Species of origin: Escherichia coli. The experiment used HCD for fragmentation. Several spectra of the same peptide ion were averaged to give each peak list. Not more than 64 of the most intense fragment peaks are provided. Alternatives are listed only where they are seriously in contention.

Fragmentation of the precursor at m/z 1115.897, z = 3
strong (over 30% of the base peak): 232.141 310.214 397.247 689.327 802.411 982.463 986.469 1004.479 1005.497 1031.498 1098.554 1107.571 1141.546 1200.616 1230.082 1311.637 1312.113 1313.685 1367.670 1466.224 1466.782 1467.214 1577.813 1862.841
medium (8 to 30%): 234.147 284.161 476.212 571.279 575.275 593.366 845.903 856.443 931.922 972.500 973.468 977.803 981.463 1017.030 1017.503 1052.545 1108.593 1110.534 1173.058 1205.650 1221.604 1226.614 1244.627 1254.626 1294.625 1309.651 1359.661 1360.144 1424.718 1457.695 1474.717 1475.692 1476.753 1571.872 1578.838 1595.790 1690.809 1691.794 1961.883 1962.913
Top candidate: LLTSPVLYNGNLVVGDSEGYLHW(ox)INVEDGR [very high, 98%]
PTMs: oxidation on W23
Formula: C150H229N39O48
Calculated mass: 3344.6677 Da
Share of listed intensity explained: 56%
From protein: Outer membrane protein assembly factor BamB (bamB, P77774)
Taxon: Escherichia coli
Stretches of unproven order: L1-S4, P5-L7, G10-V13, G15-D16, S17-E18, G19-Y20, E27-D28, G29-R30
Fragment ions:
- y2, 232.141
- y4, 476.212
- y5, 575.275
- y6, 689.327
- y7, 802.411
- y8, 1004.479
- y9, 1141.546
- y9 2+, 571.279
- y10, 1254.626
- y12, 1474.717
- y14, 1690.809
- y14 2+, 845.903
- y16, 1862.841
- y16 2+, 931.922
- y17, 1961.883
- y17 2+, 981.463
- y21 2+, 1173.058
- y22 2+, 1230.082
- y23 2+, 1311.637
- y26 2+, 1466.224
- y8-H2O, 986.469
- y12-NH3, 1457.695
- y22-NH3 2+, 1221.604
- y24-NH3 2+, 1359.661
- b3-H2O, 310.214
- b4-H2O, 397.247
- b6-H2O, 593.366
- b29-NH3 2+, 1577.813
- internal SPV, 284.161
- y8 isotope, 1005.497
- y24-NH3 2+ isotope, 1360.144
- y14 isotope, 1691.794
- y17 isotope, 1962.913